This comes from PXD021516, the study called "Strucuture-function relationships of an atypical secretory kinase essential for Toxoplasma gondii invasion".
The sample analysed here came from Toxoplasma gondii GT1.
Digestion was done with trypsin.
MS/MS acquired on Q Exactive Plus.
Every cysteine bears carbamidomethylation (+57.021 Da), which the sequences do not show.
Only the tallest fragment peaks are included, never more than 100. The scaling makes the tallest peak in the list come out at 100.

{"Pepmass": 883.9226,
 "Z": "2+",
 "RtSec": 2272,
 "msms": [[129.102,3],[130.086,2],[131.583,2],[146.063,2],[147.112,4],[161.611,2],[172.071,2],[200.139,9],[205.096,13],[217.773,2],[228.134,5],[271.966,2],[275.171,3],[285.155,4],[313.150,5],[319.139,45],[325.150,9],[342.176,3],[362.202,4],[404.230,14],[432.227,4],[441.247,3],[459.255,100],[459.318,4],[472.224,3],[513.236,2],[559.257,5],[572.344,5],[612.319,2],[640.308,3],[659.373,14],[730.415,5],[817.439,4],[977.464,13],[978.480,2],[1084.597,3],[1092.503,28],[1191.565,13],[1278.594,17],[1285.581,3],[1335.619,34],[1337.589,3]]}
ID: FGNLGSVDCSASLPSGAK (0.99)
Chemical formula: C74H119N21O27S
Calculated mass: 1765.8305 Da
Error: +0.1 ppm
Intensity explained: 89%
Bond coverage: 15 of 17
Protein match: Transmembrane protein (TGGT1_226580, A0A125YY97)
Location: 150-167
Protein's organism: Toxoplasma gondii
Residues whose order the peaks leave open: F1-G2, G16-A17
Peaks accounted for: y1-H2O at 129.102, y1-NH3 at 130.086, y1 at 147.112, internal GN at 172.071, y2-H2O at 200.139, b2 at 205.096, internal NL at 228.134, y3 at 275.171, internal GNL at 285.155, internal PSGA at 313.150, b3 at 319.139, internal GNLG at 342.176, y4 at 362.202, a4 at 404.230, b4 at 432.227, y5-H2O at 441.247, y5 at 459.255, b5-NH3 at 472.224, b6-NH3 at 559.257, y6 at 572.344, y7 at 659.373, y8 at 730.415, y9 at 817.439, y10 at 977.464, y11 at 1092.503, y12 at 1191.565, y13 at 1278.594, y14 at 1335.619